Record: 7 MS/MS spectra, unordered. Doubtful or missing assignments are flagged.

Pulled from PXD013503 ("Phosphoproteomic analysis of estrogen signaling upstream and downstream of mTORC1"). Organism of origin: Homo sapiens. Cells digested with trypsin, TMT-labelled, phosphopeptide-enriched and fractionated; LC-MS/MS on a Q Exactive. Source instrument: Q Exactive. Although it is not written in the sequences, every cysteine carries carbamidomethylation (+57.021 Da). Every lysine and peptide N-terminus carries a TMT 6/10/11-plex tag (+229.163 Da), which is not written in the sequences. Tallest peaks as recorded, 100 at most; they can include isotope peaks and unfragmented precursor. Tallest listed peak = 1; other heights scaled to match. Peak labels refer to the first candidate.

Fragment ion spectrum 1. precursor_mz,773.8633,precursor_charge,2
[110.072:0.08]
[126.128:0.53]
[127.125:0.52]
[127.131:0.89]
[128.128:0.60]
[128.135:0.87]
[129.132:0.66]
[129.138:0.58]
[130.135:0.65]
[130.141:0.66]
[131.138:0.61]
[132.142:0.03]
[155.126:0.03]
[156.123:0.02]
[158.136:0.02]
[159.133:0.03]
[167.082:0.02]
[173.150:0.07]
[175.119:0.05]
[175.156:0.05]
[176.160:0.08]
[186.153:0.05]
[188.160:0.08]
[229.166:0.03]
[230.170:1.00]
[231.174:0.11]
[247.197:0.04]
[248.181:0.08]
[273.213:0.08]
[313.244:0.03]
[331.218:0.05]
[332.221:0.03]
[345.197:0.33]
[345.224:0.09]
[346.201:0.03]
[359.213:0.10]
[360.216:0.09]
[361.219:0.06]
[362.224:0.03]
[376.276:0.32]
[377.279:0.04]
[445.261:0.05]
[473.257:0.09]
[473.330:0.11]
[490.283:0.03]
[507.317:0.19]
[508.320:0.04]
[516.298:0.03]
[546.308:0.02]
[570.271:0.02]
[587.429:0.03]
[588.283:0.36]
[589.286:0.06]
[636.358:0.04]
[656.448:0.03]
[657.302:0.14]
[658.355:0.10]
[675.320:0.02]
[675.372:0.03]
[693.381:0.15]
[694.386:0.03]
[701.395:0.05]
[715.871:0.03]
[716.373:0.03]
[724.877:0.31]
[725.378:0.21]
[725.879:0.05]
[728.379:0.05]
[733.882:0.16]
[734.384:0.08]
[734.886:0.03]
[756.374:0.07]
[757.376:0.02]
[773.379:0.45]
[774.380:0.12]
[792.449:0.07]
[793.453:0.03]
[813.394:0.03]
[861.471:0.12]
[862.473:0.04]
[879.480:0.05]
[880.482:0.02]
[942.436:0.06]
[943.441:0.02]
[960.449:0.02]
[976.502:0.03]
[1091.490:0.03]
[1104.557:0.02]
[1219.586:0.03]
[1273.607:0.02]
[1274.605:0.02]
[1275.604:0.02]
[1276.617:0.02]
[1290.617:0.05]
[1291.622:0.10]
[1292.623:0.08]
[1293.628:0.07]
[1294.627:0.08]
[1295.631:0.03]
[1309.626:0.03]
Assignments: y1 at 376.276; y2 at 507.317; y3 at 636.358; y4 at 693.381; y5 at 792.449; b1 at 345.197; b2 at 473.257; b3 at 588.283; y4-H2O at 675.372; y6-H3PO4 at 861.471; y7-H3PO4 at 976.502; y8-H3PO4 at 1104.557; b3-H2O at 570.271; b4-H3PO4 at 657.302; b5-H3PO4 at 756.374; b6-H3PO4 at 813.394; b7-H3PO4 at 942.436; a2 at 445.261; p-H3PO4^2 at 724.877; intact tag at 230.170; reporter at 126.128; reporter at 127.125; reporter at 127.131; reporter at 128.128; reporter at 128.135; reporter at 129.132; reporter at 129.138; reporter at 130.135; reporter at 130.141; reporter at 131.138; reporter 13C at 132.142; intact tag 13C at 231.174; b1 13C at 346.201; y1 13C at 377.279; y2 13C at 508.320; b3 13C at 589.286; y4 13C at 694.386; p-H3PO4^2 13C at 725.378; p-H3PO4^2 13C2 at 725.879; b5-H3PO4 13C at 757.376; y5 13C at 793.453; y6-H3PO4 13C at 862.473; b7-H3PO4 13C at 943.441
Best hit: DQDS(+79.97)VGEMK
ID confidence: confident
Protein match: Ribosome quality control complex subunit NEMF (NEMF, O60524)

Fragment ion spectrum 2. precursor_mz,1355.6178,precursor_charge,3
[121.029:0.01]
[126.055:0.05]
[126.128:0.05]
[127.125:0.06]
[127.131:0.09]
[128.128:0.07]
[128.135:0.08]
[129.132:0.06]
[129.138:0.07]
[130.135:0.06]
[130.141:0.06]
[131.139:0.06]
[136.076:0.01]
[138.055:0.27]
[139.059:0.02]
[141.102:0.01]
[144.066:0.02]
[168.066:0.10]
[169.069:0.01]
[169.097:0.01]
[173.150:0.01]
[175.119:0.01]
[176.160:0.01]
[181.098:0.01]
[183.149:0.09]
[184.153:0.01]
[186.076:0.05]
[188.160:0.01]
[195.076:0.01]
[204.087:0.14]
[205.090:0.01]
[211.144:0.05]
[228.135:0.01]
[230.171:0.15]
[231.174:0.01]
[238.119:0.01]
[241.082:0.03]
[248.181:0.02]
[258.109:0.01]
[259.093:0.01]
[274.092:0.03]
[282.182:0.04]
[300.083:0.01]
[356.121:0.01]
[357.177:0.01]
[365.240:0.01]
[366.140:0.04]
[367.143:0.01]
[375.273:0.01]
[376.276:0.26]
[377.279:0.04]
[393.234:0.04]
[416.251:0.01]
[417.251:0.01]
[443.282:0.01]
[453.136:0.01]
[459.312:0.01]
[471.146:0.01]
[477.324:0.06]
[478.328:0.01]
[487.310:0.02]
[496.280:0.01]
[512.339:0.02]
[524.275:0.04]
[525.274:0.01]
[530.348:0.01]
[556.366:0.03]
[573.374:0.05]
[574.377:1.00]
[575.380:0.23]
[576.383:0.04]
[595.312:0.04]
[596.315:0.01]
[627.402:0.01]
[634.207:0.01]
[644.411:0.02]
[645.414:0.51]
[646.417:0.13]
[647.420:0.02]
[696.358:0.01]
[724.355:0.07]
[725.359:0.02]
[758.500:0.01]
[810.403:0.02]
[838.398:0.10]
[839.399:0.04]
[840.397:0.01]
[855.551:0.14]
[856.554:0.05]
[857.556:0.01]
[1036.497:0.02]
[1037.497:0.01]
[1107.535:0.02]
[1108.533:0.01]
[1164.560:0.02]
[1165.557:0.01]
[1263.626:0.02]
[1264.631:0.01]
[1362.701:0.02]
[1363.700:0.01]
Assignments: -
Best hit: not identified

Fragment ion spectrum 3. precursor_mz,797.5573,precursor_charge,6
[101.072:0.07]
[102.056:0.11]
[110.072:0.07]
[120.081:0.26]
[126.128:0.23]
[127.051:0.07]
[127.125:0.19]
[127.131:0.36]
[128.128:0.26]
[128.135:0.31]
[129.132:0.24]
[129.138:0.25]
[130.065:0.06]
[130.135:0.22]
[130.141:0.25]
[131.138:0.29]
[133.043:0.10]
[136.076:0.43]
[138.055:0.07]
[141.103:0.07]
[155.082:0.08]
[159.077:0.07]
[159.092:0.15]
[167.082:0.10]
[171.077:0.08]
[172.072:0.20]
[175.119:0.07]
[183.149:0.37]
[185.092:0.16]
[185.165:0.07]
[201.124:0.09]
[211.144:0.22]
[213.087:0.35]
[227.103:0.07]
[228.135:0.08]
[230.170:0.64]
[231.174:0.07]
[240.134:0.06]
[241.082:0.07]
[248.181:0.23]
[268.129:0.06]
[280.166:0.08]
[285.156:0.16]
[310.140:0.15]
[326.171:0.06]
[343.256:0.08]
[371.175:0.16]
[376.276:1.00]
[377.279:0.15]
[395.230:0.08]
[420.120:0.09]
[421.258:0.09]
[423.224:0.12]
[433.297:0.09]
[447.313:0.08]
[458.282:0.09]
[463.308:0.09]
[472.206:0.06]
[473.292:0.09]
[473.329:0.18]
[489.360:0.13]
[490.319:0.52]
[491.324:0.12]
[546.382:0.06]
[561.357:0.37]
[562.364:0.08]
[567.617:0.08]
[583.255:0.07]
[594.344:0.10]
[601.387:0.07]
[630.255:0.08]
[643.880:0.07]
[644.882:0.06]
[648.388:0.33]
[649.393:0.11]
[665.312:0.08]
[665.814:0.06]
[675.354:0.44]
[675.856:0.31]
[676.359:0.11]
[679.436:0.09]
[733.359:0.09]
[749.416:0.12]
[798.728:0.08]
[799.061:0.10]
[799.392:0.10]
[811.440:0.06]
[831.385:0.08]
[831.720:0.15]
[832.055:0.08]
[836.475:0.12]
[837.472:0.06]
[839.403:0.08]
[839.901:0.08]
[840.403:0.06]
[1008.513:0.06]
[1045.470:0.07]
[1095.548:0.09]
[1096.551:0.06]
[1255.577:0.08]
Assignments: -
Best hit: unidentified

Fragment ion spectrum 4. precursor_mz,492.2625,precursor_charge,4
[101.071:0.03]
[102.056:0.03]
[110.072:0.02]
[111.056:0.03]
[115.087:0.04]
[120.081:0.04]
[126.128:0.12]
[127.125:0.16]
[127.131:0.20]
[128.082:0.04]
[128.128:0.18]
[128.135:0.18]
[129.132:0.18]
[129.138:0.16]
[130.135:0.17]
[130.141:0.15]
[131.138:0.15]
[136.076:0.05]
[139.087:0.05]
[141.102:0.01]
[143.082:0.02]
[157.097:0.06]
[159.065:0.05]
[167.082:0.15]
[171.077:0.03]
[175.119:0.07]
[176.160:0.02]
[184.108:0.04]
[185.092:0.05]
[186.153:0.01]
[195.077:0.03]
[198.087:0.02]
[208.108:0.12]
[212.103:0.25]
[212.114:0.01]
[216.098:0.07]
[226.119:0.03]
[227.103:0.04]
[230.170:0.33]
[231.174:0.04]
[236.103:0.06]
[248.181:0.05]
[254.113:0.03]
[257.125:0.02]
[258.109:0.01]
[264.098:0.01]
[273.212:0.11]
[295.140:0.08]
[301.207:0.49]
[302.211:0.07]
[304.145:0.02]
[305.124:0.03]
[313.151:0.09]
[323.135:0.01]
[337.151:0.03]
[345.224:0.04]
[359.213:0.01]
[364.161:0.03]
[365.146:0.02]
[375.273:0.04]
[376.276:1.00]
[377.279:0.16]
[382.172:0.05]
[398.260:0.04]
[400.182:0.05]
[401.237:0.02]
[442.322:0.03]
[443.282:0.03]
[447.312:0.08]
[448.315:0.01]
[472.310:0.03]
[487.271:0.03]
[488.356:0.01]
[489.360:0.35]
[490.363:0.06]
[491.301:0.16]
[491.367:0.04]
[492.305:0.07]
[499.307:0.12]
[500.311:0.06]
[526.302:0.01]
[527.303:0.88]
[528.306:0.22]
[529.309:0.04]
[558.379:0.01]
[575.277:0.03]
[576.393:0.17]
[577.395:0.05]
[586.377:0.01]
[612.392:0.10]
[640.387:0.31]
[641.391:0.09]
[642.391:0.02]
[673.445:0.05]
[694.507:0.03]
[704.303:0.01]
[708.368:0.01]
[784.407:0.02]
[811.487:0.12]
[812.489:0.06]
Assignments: y1 at 376.276; y2 at 489.360; y3 at 576.393; y4 at 673.445; b1 at 301.207; b2 at 398.260; b3 at 527.303; b4 at 640.387; y3-H2O at 558.379; a1 at 273.212; a3 at 499.307; a4 at 612.392; internal-PS-CO at 157.097; internal-PS-H2O at 167.082; internal-PN-CO at 184.108; internal-PS at 185.092; internal-NT-H2O at 198.087; internal-PN at 212.103; internal-NT at 216.098; internal-PE at 227.103; internal-PNT-H2O at 295.140; internal-PNT at 313.151; internal-PNTS at 400.182; imm. E at 102.056; intact tag at 230.170; reporter at 126.128; reporter at 127.125; reporter at 127.131; reporter at 128.128; reporter at 128.135; reporter at 129.132; reporter at 129.138; reporter at 130.135; reporter at 130.141; reporter at 131.138; intact tag 13C at 231.174; b1 13C at 302.211; y1 13C at 377.279; y2 13C at 490.363; a3 13C at 500.311; b3 13C at 528.306; b3 13C2 at 529.309; y3 13C at 577.395; b4 13C at 641.391; b4 13C2 at 642.391
Best hit: APELPNTSSS(+79.97)PSLK
ID confidence: possible
Other contenders: APELPNTS(+79.97)SSPSLK (unlikely); APELPNTSS(+79.97)SPSLK (unlikely); APELPNT(+79.97)SSSPSLK (unlikely)
Too few site-determining ions to place the modification firmly.
Protein match: Transcription factor SOX-13 (SOX13, Q9UN79)

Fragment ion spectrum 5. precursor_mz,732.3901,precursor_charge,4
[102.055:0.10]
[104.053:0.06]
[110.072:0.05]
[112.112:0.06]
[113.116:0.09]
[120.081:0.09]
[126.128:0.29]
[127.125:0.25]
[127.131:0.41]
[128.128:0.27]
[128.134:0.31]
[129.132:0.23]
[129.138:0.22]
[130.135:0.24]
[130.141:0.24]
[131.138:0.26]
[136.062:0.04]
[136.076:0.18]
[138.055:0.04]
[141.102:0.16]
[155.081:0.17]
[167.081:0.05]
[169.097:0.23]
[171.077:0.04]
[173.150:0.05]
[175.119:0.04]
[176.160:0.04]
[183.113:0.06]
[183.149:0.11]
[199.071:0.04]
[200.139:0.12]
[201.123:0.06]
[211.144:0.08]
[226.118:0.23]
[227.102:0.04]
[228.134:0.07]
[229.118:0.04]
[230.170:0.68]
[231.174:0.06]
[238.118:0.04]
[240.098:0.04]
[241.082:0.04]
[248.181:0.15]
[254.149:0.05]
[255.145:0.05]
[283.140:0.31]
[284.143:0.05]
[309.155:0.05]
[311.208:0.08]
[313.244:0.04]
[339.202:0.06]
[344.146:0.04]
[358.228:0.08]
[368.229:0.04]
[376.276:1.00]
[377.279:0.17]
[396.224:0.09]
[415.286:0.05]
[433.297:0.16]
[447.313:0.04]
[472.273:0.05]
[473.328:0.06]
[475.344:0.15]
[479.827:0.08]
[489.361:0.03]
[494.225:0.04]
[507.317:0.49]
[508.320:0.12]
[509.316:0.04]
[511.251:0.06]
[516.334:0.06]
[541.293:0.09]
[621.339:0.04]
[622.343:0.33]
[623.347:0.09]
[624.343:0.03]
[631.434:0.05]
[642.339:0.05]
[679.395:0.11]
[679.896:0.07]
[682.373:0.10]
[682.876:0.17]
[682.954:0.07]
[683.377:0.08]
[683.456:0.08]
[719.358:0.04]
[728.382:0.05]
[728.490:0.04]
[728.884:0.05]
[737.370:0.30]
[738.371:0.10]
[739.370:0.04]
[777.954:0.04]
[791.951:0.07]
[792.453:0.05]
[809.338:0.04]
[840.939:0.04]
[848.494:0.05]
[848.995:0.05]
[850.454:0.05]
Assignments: -
Best hit: unknown

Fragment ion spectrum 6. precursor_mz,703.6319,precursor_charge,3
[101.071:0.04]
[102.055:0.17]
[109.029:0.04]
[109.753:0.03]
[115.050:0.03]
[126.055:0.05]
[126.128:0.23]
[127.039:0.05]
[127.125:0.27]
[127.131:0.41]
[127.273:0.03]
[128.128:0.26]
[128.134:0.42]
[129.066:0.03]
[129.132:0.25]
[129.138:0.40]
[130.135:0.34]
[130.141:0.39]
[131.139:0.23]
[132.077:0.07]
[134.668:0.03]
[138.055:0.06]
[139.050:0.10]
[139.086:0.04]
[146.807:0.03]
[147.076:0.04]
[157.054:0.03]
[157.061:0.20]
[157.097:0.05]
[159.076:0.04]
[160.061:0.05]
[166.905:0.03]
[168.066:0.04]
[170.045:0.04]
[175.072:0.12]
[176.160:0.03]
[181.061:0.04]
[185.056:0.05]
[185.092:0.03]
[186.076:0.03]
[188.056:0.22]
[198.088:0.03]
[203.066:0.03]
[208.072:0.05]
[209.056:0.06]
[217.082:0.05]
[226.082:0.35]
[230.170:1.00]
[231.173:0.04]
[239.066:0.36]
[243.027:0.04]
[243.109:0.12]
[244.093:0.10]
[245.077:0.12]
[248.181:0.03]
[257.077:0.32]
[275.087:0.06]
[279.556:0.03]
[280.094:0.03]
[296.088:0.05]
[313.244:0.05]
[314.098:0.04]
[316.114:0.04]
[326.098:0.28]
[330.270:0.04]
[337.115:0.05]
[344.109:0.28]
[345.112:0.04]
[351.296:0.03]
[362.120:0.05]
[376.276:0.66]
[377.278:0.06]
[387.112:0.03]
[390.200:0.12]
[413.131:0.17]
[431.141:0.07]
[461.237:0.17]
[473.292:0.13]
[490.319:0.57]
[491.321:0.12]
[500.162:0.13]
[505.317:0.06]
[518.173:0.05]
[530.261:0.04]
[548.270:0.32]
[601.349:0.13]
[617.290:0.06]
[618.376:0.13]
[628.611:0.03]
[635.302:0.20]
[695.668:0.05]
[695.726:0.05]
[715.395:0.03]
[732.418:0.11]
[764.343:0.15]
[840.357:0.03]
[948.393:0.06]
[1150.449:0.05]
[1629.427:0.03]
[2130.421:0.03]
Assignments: y1 at 376.276; y2 at 490.319; y3 at 618.376; y4 at 732.418; b1 at 390.200; b2 at 461.237; b3 at 548.270; b4 at 635.302; b5 at 764.343; y2-NH3 at 473.292; y3-NH3 at 601.349; y4-NH3 at 715.395; b3-H2O at 530.261; b4-H2O at 617.290; b7-H3PO4 at 948.393; b9-H3PO4 at 1150.449; imm. Q at 101.071; imm. E at 102.055; intact tag at 230.170; reporter at 126.128; reporter at 127.125; reporter at 127.131; reporter at 128.128; reporter at 128.134; reporter at 129.132; reporter at 129.138; reporter at 130.135; reporter at 130.141; reporter at 131.139; intact tag 13C at 231.173; y1 13C at 377.278; y2 13C at 491.321
Best hit: CASSES(+79.97)DSDENQNK
ID confidence: likely
Other contenders: CASSESDS(+79.97)DENQNK (unlikely)
Too few site-determining ions to place the modification firmly.
Protein match: RNA polymerase-associated protein CTR9 homolog (CTR9, Q6PD62)

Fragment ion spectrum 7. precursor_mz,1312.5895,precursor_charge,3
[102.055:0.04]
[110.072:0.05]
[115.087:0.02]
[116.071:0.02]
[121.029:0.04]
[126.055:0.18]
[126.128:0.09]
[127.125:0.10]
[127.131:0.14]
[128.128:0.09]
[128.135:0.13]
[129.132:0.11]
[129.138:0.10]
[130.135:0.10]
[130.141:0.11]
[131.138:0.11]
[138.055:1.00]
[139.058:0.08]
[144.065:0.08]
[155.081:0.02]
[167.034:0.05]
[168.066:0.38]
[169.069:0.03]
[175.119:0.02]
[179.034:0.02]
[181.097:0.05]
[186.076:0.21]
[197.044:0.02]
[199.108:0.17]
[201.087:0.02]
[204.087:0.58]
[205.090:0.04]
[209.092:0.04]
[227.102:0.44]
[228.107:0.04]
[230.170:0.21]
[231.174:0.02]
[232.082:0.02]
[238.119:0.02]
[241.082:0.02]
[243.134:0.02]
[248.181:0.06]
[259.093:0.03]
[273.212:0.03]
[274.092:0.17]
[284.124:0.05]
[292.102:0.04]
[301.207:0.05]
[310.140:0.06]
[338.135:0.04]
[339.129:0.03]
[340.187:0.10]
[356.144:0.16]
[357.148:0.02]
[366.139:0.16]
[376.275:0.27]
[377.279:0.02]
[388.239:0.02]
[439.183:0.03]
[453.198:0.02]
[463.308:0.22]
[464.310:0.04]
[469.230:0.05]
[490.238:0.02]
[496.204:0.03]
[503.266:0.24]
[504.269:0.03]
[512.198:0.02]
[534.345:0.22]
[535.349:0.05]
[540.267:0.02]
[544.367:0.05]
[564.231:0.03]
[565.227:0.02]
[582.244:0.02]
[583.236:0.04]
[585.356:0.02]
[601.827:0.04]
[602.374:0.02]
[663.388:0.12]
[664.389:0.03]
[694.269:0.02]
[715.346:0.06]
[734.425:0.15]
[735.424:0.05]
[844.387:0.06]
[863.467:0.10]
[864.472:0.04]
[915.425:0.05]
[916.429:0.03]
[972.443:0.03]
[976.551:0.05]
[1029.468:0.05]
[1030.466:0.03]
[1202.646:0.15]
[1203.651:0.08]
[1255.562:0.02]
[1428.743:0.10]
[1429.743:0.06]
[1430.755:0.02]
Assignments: -
Best hit: none found